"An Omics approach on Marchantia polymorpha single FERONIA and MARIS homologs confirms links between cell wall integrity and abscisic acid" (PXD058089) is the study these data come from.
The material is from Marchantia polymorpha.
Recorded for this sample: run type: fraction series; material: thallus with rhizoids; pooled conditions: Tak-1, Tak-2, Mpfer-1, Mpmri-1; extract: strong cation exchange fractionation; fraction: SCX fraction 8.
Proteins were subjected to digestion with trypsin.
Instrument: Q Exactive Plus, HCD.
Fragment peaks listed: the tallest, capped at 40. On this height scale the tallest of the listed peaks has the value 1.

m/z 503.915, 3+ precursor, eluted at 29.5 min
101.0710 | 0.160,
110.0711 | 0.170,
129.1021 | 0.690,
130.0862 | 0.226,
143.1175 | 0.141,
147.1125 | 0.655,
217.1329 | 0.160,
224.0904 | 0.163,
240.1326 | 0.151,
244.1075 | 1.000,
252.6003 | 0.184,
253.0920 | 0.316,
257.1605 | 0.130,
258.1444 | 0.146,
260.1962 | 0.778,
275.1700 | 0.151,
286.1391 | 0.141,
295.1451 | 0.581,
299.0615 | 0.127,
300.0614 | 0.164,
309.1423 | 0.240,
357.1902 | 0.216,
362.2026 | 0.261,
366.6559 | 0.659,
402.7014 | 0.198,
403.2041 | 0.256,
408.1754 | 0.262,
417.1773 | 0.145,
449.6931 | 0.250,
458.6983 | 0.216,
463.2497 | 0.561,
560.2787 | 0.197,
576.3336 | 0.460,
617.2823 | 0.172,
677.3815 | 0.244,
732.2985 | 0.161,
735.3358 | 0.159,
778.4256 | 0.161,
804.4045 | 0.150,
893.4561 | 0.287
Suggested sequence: DHGHGIDTTLTSQK (confidence 0.99)
PTMs: none | Monoisotopic mass: 1508.7219 Da | Matched intensity: 61% | Bond coverage: 11 of 13 | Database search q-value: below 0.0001 | Protein match: starch synthase (AXG93_3384s1460, A0A176WH60) | Position in protein: 430-443 | Protein's organism: Marchantia polymorpha
Fragment matches:
mz,ion
147.1125,y1 +K
275.1700,y2 +Q
362.2026,y3 +S
463.2497,y4 +T
576.3336,y5 +L
677.3815,y6 +T
778.4256,y7 +T
893.4561,y8 +D
253.0920,b2 +DH
224.0904,b4 2+ +GH
252.6003,b5 2+ +G
617.2823,b6 +I
309.1423,b6 2+
732.2985,b7 +D
366.6559,b7 2+
417.1773,b8 2+ +T
129.1021,y1-H2O
130.0862,y1-NH3
257.1605,y2-H2O
258.1444,y2-NH3
408.1754,b8-H2O 2+
458.6983,b9-H2O 2+
286.1391,GID internal
101.0710,imm(Q)
110.0711,imm(H)